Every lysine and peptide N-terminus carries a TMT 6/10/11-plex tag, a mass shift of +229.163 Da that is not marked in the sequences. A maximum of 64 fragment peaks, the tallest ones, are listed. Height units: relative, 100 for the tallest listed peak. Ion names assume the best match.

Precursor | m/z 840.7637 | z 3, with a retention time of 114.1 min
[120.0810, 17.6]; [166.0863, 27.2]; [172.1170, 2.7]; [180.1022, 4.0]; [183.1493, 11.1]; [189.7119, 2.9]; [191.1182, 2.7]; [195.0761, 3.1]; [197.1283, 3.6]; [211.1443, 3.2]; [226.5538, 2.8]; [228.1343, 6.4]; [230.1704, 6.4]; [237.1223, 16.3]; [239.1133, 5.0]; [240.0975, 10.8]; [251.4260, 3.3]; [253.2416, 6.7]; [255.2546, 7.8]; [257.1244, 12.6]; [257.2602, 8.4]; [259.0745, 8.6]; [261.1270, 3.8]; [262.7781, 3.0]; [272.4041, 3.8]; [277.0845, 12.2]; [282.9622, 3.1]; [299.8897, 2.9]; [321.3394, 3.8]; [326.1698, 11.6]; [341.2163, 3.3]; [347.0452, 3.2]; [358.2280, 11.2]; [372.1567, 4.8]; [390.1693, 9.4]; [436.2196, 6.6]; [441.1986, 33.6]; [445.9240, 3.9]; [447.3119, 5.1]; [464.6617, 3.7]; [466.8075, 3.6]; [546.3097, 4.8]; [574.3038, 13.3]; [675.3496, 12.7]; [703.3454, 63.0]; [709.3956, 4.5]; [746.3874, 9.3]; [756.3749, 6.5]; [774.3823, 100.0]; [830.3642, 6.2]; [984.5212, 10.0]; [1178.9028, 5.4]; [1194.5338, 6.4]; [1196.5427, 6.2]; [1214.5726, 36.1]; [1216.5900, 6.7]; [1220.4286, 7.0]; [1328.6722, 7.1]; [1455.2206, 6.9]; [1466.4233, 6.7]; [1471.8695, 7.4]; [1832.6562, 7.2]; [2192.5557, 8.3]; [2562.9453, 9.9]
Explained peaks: y1+ +F (166.0863); y2+ +A (237.1223); b1+ +Q (358.2280); b3+ +SE (574.3038); b4+ +E (703.3454); b5+ +A (774.3823); b7+ +PI (984.5212); b9+ +DD (1214.5726); b5-H2O+ (756.3749); a3+ (546.3097); a4+ (675.3496); a5+ (746.3874); internal PI-CO (183.1493); internal PI (211.1443); internal VQ (228.1343); internal QQ (257.1244); internal M(+15.99)E-H2O (259.0745); internal LM(+15.99) (261.1270); internal M(+15.99)E (277.0845); internal PID (326.1698); internal LVQ (341.2163); internal LM(+15.99)E-H2O (372.1567); internal LM(+15.99)E (390.1693); internal PIDD (441.1986); Imm-F (120.0810); whole tag (230.1704)
Best hit: QSEEAPIDDLM(+15.99)ELVQQIVAF (prob. 90%)
PTMs: oxidation on M11 | Monoisotopic mass: 2519.2668 Da | Precursor mass error: +1.0 ppm | Matched intensity: 69% | Bond coverage: 8 of 19 | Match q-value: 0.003 | Protein: 26S proteasome non-ATPase regulatory subunit 2 homolog (KIW84_073756, A0A9D4VQC8) | Taxon: Pisum sativum | Measured neutral mass: 2519.269 Da | Stretches of unproven order: S2-E3, P6-I7, L10-V18

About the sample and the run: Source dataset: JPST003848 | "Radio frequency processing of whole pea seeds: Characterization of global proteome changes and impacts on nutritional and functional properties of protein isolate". The sample was sourced from Lathyrus oleraceus subsp. oleraceus. Conditions of this sample: material: seed protein isolate. The proteins underwent trypsin digestion. Data were collected on Q Exactive.